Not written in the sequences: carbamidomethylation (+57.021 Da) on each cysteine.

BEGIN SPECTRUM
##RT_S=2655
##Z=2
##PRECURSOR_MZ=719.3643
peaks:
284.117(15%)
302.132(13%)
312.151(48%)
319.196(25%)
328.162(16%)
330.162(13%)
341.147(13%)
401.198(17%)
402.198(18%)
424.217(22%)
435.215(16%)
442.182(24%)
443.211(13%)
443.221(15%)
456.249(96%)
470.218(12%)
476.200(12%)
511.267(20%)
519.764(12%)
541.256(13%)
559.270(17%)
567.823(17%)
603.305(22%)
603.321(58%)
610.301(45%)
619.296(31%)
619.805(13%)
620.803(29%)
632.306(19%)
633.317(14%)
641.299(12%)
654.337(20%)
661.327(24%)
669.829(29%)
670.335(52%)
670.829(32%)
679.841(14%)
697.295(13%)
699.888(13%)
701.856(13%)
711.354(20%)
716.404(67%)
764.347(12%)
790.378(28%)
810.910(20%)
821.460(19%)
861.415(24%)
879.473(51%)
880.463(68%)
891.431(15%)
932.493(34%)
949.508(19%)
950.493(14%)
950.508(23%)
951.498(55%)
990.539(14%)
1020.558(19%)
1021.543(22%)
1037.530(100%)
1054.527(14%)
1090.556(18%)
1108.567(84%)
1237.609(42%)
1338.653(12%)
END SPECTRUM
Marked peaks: 319.196: y3 +ATK, 456.249: y4 +H, 603.321: y5 +F, 716.404: y6 +L, 879.473: y7 +Y, 950.508: y8 +A, 1037.530: y9 +S, 1108.567: y10 +A, 1237.609: y11 +E, 619.296: y11++, 1338.653: y12 +T, 669.829: y12++, 330.162: b3 +VTE, 401.198: b4 +A, 559.270: b6 +SA, 932.493: y8-H2O, 1090.556: y10-H2O, 610.301: y11-H2O++, 661.327: y12-NH3++, 312.151: b3-H2O, 470.218: b5-H2O, 541.256: b6-H2O, 302.132: internal-TEA, 424.217: internal-YLF
Interpretation: VTEASAYLFHATK, 0.99
PTMs: none
Monoisotopic mass: 1436.7300 Da
Precursor mass error: -11.1 ppm
Backbone bonds with an ion: 10 of 12
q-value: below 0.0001
Measured neutral mass: 1436.714 Da
Specificity: one end was not made by the enzyme
Order taken from the database: A11-K13

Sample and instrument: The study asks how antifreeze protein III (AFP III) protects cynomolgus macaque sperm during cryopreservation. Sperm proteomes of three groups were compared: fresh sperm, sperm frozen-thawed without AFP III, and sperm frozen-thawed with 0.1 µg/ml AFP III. Conditions of this sample: organism: Macaca fascicularis; material: sperm. Digestion enzyme: trypsin. Tandem mass spectra were obtained on timsTOF Pro.